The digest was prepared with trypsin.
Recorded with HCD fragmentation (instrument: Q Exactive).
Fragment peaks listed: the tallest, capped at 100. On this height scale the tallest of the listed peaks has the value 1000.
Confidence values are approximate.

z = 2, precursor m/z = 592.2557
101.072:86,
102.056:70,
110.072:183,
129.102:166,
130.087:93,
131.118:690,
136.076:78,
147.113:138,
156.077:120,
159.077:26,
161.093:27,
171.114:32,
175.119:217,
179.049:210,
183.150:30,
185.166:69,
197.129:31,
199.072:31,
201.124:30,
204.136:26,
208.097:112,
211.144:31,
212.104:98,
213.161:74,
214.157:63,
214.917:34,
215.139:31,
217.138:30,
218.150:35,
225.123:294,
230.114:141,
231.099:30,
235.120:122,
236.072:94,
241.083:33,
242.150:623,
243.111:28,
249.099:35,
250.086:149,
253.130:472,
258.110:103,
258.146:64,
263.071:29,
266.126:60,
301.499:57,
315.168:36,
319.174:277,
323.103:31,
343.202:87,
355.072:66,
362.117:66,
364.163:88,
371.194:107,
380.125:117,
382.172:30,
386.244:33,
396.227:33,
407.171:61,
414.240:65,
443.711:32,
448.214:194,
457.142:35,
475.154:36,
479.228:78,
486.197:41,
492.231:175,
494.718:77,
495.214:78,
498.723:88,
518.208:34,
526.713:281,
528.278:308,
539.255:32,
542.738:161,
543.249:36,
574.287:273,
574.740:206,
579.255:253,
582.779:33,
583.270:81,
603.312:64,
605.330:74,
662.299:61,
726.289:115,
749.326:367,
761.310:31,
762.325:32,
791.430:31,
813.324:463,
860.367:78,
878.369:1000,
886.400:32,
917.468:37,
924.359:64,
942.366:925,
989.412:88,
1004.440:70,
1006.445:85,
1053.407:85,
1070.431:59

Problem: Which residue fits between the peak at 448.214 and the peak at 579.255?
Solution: The spacing of 131.041 matches methionine (M), whose residue mass is 131.040.

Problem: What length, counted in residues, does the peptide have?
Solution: It contains 10 residues.

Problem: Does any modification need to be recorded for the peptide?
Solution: Yes (oxidation on M5).

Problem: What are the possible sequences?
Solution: LQESM[Oxidation]MEGSR
Match probability: 98%

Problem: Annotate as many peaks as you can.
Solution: 175.119 (y1 +R) | 319.174 (y3 +GS) | 448.214 (y4 +E) | 579.255 (y5 +M) | 726.289 (y6 +M[Oxidation]) | 813.324 (y7 +S) | 407.171 (y7 2+) | 942.366 (y8 +E) | 1070.431 (y9 +Q) | 242.150 (b2 +LQ) | 371.194 (b3 +E) | 749.326 (y7-CH4SO) | 878.369 (y8-CH4SO) | 924.359 (y8-H2O) | 1053.407 (y9-NH3) | 526.713 (y9-H2O 2+) | 225.123 (b2-NH3) | 214.157 (a2) | 343.202 (a3) | 101.072 (imm Q) | 102.056 (imm E)

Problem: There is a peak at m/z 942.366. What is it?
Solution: The ion at m/z 942.366 is y8, corresponding to the last 8 residues (ESMMEGSR), charge 1+.